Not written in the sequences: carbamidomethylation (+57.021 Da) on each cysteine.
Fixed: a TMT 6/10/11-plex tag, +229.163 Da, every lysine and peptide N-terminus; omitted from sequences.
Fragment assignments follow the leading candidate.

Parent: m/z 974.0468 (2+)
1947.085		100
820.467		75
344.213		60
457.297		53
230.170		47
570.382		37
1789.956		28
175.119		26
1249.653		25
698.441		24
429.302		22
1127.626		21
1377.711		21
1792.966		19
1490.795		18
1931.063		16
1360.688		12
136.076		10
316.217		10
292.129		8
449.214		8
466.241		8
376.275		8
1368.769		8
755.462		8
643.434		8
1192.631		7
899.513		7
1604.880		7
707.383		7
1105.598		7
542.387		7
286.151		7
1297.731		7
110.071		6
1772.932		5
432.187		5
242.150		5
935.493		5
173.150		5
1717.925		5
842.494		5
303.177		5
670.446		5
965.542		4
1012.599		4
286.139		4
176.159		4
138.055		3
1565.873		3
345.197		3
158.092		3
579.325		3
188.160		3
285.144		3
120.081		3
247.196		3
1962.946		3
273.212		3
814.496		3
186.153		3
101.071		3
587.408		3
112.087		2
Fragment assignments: y1 = 175.12 | y2 = 303.18 | y3 = 466.24 | y4 = 579.33 | y6 = 707.38 | y7 = 820.47 | y8 = 935.49 | y10 = 1105.60 | y11 = 1192.63 | y12 = 1249.65 | y13 = 1377.71 | y14 = 1490.80 | b1 = 344.21 | b2 = 457.30 | b3 = 570.38 | b4 = 698.44 | b5 = 755.46 | b6 = 842.49 | b7 = 899.51 | b8 = 1012.60 | b9 = 1127.63 | b11 = 1297.73 | b12 = 1368.77 | y1-NH3 = 158.09 | y2-NH3 = 286.15 | y3-NH3 = 449.21 | y13-NH3 = 1360.69 | a1 = 316.22 | a2 = 429.30 | a3 = 542.39 | a4 = 670.45 | a6 = 814.50 | prec-NH3++ = 965.54 | prec = 1947.09 | int. LQ = 242.15 | int. GLD = 286.14 | int. YQ = 292.13 | immonium Q = 101.07 | immonium R-NH3 = 112.09 | immonium Y = 136.08 | tag ion = 230.17
Best hit: NLLQGSGLDLGAIYQR
Assignment confidence: almost certain
Modified residues: only the fixed ones
Chemical formula: C83[13C]4H144N23[15N]O26
Monoisotopic mass: 1946.0788 Da
Precursor error: +0.1 ppm
Cleavages seen: 15 of 15
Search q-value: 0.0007

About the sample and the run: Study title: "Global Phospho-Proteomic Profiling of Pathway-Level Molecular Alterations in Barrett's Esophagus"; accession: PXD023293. The specimen is from Homo sapiens. Proteolysis: trypsin. These spectra were measured on Q Exactive HF-X. Multiply charged fragments may be listed at their singly charged m/z, since the data were charge-deconvoluted.